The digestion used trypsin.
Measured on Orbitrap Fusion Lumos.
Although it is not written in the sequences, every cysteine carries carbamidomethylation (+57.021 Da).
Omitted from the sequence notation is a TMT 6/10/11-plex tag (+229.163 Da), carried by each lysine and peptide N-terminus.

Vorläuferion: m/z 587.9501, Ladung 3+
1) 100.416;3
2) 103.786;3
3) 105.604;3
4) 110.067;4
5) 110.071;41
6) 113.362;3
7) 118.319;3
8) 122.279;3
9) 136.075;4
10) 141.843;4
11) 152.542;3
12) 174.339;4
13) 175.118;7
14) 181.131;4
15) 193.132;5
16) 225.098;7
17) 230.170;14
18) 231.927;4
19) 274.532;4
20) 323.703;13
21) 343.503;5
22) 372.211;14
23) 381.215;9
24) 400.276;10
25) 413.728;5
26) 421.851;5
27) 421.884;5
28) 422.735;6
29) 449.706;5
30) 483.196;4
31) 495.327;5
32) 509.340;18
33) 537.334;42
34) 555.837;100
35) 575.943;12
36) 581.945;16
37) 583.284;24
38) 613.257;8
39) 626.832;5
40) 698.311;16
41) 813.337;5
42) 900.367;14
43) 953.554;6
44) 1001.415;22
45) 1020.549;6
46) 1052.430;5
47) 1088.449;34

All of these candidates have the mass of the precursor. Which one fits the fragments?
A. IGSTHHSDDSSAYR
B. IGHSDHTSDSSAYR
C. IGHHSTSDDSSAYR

C fits best. A count of matched b and y ions gives 6 for A, 6 for B and 11 for C.

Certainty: 0.99
Annotated peaks:
Imm-H: 110.071
Imm-Y: 136.075
y1: 175.118
internal HS: 225.098
intact tag: 230.170
b5-H2O^2+: 372.211
b5^2+: 381.215
b2: 400.276
b6-H2O^2+: 422.735
a3: 509.340
b3: 537.334
prec-H2O^3+: 581.945
y5: 583.284
y11^2+: 613.257
y6: 698.311
y7: 813.337
y8: 900.367
y9: 1001.415
y10: 1088.449